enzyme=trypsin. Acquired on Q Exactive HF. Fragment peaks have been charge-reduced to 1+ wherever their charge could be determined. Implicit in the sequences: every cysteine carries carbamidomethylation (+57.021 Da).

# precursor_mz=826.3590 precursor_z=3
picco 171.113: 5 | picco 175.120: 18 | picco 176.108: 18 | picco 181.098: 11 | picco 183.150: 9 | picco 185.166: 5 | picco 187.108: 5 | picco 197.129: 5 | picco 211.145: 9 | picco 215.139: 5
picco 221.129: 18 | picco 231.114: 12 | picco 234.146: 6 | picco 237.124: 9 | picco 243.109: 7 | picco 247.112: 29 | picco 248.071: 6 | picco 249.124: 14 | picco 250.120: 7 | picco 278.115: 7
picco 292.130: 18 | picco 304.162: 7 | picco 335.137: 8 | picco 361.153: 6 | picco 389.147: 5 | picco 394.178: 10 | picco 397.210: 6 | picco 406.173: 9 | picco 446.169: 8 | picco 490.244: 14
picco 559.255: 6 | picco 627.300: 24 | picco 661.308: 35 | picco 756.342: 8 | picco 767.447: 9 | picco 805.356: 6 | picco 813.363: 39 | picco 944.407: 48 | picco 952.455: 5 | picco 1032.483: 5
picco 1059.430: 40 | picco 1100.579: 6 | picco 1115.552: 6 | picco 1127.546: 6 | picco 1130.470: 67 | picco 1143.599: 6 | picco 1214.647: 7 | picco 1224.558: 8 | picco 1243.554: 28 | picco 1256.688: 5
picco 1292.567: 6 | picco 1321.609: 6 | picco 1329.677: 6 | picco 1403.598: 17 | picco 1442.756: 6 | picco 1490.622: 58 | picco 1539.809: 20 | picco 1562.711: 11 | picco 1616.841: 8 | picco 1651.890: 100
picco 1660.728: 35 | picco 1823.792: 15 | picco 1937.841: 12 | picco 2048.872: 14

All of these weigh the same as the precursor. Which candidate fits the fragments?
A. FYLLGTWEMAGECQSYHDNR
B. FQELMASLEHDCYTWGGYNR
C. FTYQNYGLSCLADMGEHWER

It is C, FTYQNYGLSCLADMGEHWER. Matching the b and y ions to the spectrum gives 1 for A, 1 for B and 16 for C.

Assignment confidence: near certain
Fragment matches:
1130.470: y9
1490.622: y12
944.407: y7
1059.430: y8
813.363: y6
1660.728: y14
1243.554: y10
627.300: y4
221.129: a2
175.120: y1
292.130: int. YQ
1403.598: y11
1823.792: y15
490.244: y3
249.124: b2
2048.872: y17-NH3
231.114: b2-H2O
1937.841: y16
394.178: b3-H2O
406.173: int. YQN
756.342: y5
335.137: int. NYG
250.120: int. NY-CO
243.109: int. QN
278.115: int. NY
304.162: y2
361.153: int. LSC
248.071: int. SC
171.113: int. GL